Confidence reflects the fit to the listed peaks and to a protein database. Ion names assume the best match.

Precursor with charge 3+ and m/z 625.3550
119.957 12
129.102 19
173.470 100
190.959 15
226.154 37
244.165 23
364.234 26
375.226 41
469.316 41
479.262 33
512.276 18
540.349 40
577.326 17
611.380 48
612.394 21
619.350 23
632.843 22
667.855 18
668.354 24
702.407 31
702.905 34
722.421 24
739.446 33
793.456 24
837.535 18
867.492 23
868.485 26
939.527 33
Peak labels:
ion	m/z
y1-18	129.102
y2-18	226.154
y2	244.165
y4	469.316
y5	540.349
y6	611.380
prec-18(3+)	619.350
b14(2+)	667.855
b14(2+) M+1	668.354
y14(2+)	702.407
y14(2+) M+1	702.905
y7-17	722.421
y7	739.446
b8	793.456
y8	868.485
y9	939.527
Suggested sequence: AAAEKPKPAAAEQAAPKPK
ID confidence: 99%
Modified residues: none
Molecular formula: C83H140N24O25
Source protein: Translation elongation factor EF-1 gamma subunit (SJAG_02017, B6JZH7)
Position in protein: 231-249
Taxon: Schizosaccharomyces japonicus
Measured neutral mass: 1873.043 Da

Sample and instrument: Source species: Schizosaccharomyces japonicus. Cells lysed in RIPA buffer; biotinylated proteins captured on streptavidin beads, trypsin-digested, desalted on SOLAµ plates; label-free nanoLC-MS/MS (Easy-nLC 1200, 60-min C18 gradient) on Orbitrap Fusion; MaxQuant search. Recorded for this sample: material: vegetative cells; genotype: parental strain (untagged); treatment: no bait (parental control); extract: streptavidin enrichment of biotinylated proteins. Peptides were generated by digestion with trypsin. Mass spectrometer Orbitrap Fusion, fragmentation HCD.